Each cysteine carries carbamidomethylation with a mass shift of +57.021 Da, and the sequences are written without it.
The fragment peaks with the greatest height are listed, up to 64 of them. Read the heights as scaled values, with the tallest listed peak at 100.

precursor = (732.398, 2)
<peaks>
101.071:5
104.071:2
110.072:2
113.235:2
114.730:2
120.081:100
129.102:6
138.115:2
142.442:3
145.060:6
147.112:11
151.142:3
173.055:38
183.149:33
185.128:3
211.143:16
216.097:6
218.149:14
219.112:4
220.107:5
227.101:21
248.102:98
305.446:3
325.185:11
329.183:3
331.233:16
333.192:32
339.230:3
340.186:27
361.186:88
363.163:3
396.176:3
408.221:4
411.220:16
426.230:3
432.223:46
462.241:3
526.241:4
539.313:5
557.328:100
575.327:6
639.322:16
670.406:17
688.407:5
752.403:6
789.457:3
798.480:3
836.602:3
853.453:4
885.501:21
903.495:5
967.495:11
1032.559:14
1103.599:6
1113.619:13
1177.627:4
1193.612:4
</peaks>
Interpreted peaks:
m/z 147.112: y1 +K
m/z 218.149: y2 +A
m/z 331.233: y3 +L
m/z 557.328: y5 +PE
m/z 670.406: y6 +I
m/z 885.501: y8 +SQ
m/z 1032.559: y9 +F
m/z 1103.599: y10 +A
m/z 248.102: b2 +[Carbamyl]-GF
m/z 361.186: b3 +I
m/z 432.223: b4 +A
m/z 129.102: y1-H2O
m/z 539.313: y5-H2O
m/z 220.107: a2
m/z 333.192: a3
m/z 183.149: internal IP-CO
m/z 185.128: internal IA
m/z 211.143: internal IP
m/z 216.097: internal SQ
m/z 219.112: internal AF
m/z 227.101: internal PE
m/z 329.183: internal SQI
m/z 340.186: internal IPE
m/z 363.163: internal FSQ
m/z 411.220: internal PELA
m/z 426.230: internal SQIP
m/z 101.071: imm Q
m/z 120.081: imm F
Peptide matches:
1. [Carbamyl]-GFIAFSQIPELAK | very strong
Modifications: carbamylation on the N-terminus | Theoretical neutral mass: 1462.7820 Da | Matched intensity: 80% | Observed mass: 1462.781 Da

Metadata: Sample from Homo sapiens. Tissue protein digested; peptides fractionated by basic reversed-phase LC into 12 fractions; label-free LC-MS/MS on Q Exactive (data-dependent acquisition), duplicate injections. Sample details: material: lung tissue; clinical group: adjacent non-tumor lung; method: label-free LC-MS/MS, Q Exactive, basic reversed-phase fractionation; fraction: bRPLC fraction 11. The fragments were produced by HCD.